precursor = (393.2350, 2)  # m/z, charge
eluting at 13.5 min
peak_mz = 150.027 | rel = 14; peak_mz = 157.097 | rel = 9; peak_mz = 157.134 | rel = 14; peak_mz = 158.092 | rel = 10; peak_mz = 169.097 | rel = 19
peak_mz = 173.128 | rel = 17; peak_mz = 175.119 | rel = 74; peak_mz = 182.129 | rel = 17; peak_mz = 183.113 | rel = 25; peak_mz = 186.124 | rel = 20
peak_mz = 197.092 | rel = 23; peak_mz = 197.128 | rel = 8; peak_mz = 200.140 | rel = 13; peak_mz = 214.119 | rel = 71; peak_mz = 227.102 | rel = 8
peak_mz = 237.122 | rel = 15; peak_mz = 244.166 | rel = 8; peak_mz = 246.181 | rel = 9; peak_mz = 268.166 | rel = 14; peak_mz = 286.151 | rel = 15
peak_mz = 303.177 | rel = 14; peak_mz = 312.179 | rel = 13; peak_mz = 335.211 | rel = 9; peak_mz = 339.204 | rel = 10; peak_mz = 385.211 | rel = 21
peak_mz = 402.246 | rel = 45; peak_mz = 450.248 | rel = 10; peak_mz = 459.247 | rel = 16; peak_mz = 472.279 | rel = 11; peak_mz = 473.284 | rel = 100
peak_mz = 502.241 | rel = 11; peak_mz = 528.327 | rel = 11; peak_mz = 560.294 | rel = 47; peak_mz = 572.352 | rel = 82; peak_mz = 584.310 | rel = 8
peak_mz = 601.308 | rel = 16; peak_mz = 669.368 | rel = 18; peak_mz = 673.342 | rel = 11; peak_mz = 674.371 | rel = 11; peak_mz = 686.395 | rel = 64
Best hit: VNVAVQR
Estimated probability: 0.99
Modified residues: none; Theoretical neutral mass: 784.4555 Da; Intensity explained: 58%; Measured neutral mass: 784.455 Da; Stretches of unproven order: none
What each peak is: y(1) = 175.119, y(2) = 303.177, y(3) = 402.246, y(4) = 473.284, y(5) = 572.352, y(6) = 686.395, b(2) = 214.119, y(1)-NH3 = 158.092, y(2)-NH3 = 286.151, y(6)-NH3 = 669.368, b(2)-NH3 = 197.092, a(2) = 186.124

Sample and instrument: Organism: Nicotiana benthamiana. The study asks how TOR kinase regulates the chloroplast ppGpp synthase RSH3. Proteomic runs in Nicotiana benthamiana leaves test proximity labelling of proteins by TurboID-LST8 against a TurboID-YFP control (with or without co-expressed RSH3-GFP, 30 min or 2 h biotin). They also map phosphosites on immunoprecipitated RSH3 N-terminal region-GFP after TOR inhibition with AZD-8055 or a mock control. Conditions of this sample: material: leaf; treatment: biotin labelling; time: 30 min; extract: streptavidin enrichment of biotinylated proteins. Enzymatic digestion was performed using trypsin. Acquisition: HCD on Q Exactive.